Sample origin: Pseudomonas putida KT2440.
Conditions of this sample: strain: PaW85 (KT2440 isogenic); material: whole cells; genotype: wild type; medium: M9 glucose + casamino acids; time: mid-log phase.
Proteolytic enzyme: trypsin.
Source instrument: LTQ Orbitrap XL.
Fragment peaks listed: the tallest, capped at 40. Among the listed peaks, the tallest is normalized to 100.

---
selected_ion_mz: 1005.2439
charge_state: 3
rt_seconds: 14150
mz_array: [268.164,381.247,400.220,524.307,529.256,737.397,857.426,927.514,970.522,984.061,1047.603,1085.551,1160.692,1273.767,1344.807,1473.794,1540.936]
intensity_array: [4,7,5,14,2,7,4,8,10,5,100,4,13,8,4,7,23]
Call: DGKVESQLIDFKLPVAIIPNLAIHLNR
Probability: 0.90
PTMs: none | Calculated monoisotopic mass: 3012.7124 Da | Explained intensity: 100% | Backbone bonds with an ion: 10 of 26 | Protein's organism: Pseudomonas putida | Precursor neutral mass: 3012.710 Da
What each peak is: y9 at 1047.603; y14 at 1540.936; y9^2 at 524.307; y10 at 1160.692; b9 at 970.522; b17^2 at 927.514; y11 at 1273.767; internal LPVA at 381.247; b13 at 1473.794; b13^2 at 737.397; b18^2 at 984.061; b4 at 400.220; b8 at 857.426; b10 at 1085.551; internal PVA at 268.164; y12 at 1344.807; b5 at 529.256